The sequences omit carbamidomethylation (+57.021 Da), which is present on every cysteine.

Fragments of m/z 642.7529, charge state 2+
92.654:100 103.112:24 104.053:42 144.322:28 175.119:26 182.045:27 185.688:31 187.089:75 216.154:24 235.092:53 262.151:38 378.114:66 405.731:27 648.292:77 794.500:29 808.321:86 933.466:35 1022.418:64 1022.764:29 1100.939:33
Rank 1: MMDVCGEAESR (prob. 0.99)
PTMs: only the fixed ones; Formula: C48H81N15O20S3; Error: -2.5 ppm; Matched intensity: 49%; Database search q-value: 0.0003; Order not fixed by the main ion series: G6-E9
Assignments:
92.654 100 unknown
103.112 24 unknown
104.053 42 imm. M
144.322 28 unknown
175.119 26 y1
182.045 27 unknown
185.688 31 unknown
187.089 75 unknown
216.154 24 unknown
235.092 53 a2
262.151 38 y2
378.114 66 b3
405.731 27 unknown
648.292 77 y6
794.500 29 unknown
808.321 86 y7
933.466 35 unknown
1022.418 64 y9
1022.764 29 unknown
1100.939 33 unknown

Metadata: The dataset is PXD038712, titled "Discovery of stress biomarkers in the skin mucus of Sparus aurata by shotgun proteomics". This sample is of Sparus aurata origin. The sample: material: skin mucus; treatment: hypoxia. The enzyme used for digestion was trypsin. Mass spectrometer: Q Exactive.